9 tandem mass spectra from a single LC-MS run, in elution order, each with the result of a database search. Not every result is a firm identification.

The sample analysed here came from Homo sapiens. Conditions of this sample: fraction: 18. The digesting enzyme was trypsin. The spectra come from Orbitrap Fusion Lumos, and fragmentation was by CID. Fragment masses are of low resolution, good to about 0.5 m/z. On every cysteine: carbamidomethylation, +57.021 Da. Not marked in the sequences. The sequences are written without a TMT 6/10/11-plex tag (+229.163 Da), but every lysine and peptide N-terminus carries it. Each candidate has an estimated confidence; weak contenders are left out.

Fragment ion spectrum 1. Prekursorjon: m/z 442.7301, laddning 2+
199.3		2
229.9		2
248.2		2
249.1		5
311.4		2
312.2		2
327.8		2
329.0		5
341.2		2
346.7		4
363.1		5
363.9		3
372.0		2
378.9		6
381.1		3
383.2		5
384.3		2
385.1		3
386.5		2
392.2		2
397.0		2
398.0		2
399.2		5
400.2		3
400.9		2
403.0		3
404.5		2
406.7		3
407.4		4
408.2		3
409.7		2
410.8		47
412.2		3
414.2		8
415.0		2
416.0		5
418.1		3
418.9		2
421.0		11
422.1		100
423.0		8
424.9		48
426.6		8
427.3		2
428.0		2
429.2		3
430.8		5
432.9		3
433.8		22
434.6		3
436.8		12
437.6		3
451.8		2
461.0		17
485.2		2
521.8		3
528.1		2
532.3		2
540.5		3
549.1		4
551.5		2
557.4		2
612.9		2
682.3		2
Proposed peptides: no confident match

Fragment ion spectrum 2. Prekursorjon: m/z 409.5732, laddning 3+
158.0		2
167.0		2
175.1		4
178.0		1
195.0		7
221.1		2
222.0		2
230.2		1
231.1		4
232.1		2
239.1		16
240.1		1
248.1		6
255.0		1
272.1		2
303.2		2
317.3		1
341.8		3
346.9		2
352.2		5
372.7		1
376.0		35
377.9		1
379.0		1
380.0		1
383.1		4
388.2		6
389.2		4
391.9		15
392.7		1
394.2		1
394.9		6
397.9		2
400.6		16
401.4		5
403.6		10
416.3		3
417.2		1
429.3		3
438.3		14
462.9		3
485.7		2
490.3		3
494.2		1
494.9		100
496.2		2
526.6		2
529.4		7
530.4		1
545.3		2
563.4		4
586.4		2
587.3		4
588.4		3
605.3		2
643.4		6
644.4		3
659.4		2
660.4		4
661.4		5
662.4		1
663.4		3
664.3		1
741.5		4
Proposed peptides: none found

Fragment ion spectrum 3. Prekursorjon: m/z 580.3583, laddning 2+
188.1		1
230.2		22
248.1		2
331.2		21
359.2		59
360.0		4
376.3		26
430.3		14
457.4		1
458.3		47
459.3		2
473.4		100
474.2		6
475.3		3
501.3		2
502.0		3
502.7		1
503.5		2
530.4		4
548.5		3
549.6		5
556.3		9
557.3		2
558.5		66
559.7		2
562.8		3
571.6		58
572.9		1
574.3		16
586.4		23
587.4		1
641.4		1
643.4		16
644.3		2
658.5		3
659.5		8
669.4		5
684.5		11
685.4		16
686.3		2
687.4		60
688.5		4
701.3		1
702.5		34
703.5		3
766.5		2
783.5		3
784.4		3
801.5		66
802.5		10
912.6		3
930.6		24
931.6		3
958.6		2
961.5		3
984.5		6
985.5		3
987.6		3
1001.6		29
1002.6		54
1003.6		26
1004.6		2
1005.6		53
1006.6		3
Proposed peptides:
1) GATDLPK (prob. 0.50)
2) EGASLPK (prob. 0.25)
3) something unlisted (prob. 0.25)
More than one sequence is compatible with the scan.
Explained peaks under the best match: 473.4 y2 | 687.4 b5 | 571.6 precursor-H2O++ | 376.3 y1 | 586.4 y3 | 574.3 b4 | 684.5 y4-NH3 | 802.5 y5 | 556.3 b4-H2O | 659.5 a5 | 474.2 y2 13C | 669.4 b5-H2O | 688.5 b5 13C | 784.4 b6 | 557.3 b4-H2O 13C | 459.3 b3 | 766.5 b6-H2O | 587.4 y3 13C

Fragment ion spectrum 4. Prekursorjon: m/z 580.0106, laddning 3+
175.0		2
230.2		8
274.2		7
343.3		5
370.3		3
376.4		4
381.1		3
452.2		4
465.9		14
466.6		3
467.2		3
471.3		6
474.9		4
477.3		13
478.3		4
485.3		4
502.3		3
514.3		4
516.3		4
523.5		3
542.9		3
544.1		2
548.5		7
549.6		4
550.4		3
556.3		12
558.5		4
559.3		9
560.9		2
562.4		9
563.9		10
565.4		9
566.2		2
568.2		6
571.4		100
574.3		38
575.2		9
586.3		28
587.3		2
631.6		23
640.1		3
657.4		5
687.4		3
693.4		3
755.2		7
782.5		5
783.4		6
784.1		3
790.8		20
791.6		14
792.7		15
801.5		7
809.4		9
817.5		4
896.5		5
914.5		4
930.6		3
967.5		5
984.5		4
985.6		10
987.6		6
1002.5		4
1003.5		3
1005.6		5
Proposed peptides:
1) TEDKITDTK (prob. 0.75)
2) something unlisted (prob. 0.25)
Explained peaks: 631.6 b7++ | 477.3 y2 | 478.3 y2 13C | 376.4 y1 | 523.5 b5++ | 693.4 y4

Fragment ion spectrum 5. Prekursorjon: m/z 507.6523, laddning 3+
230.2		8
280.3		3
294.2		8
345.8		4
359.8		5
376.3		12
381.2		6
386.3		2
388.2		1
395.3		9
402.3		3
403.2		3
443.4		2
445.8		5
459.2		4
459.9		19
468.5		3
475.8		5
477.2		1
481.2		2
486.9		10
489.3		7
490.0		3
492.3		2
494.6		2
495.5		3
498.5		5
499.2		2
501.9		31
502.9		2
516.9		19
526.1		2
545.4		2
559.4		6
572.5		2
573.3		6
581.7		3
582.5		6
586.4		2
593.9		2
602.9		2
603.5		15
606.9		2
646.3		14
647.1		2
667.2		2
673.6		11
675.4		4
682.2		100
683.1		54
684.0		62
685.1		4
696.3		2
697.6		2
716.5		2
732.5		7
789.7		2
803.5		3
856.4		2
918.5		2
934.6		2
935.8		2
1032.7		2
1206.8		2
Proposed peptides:
1) FLLENSVLK (prob. 0.95)
Mods: only the fixed ones | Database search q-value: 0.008 | Species: Homo sapiens | Stretches of unproven order: F1-L3, S6-V7
Explained peaks: 501.9 precursor-H2O+++ | 459.9 y6++ | 603.5 b3 | 376.3 y1 | 395.3 y5++ | 489.3 y2 | 732.5 b4 | 675.4 y4 | 918.5 y6

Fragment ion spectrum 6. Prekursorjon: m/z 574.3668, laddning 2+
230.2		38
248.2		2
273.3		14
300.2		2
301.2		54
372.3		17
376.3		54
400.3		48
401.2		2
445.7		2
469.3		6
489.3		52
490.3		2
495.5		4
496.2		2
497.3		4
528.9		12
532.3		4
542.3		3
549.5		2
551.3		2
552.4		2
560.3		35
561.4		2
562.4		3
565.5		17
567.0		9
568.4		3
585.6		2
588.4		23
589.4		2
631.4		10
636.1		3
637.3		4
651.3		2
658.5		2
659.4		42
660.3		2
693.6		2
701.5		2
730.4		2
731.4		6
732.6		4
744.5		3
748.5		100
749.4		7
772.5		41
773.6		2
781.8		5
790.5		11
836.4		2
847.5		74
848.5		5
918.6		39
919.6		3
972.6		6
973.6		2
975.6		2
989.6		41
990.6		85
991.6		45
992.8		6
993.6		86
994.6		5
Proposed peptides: no reliable match

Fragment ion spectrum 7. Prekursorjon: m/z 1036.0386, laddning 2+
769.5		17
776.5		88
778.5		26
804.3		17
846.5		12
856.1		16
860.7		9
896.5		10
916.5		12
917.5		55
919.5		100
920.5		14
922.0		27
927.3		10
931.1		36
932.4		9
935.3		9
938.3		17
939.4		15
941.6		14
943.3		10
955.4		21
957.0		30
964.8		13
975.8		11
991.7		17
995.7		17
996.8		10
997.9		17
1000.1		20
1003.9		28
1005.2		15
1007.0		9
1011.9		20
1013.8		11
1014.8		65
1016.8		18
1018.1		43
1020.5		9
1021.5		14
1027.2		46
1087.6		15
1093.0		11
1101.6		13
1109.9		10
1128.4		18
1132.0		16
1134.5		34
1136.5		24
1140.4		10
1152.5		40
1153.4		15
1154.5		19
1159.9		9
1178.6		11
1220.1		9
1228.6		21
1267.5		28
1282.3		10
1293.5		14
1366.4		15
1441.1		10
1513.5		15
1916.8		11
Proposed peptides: none found

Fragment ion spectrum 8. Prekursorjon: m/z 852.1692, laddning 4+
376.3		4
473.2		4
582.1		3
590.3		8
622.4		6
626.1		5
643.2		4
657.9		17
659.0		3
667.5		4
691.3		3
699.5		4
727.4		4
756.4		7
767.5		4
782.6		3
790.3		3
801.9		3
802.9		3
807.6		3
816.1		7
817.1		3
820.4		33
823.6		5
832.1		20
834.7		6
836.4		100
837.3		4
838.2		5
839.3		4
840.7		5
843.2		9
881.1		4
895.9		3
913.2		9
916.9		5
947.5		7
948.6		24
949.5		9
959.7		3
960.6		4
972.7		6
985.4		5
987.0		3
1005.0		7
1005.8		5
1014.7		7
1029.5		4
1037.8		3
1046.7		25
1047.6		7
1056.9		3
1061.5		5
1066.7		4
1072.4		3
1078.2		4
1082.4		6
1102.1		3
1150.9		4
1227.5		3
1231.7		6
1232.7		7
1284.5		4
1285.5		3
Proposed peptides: unknown

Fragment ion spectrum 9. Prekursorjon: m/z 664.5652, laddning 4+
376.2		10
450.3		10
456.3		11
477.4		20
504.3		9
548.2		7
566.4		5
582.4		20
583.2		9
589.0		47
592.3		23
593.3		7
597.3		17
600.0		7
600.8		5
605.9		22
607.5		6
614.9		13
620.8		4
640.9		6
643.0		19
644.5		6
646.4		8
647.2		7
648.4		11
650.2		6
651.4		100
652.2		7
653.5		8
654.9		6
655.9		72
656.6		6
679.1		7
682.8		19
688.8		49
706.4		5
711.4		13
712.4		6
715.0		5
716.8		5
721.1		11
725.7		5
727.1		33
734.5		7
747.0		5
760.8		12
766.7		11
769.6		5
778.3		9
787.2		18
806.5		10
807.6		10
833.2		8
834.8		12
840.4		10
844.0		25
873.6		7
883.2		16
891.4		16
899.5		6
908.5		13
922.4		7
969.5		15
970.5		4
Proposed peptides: unidentified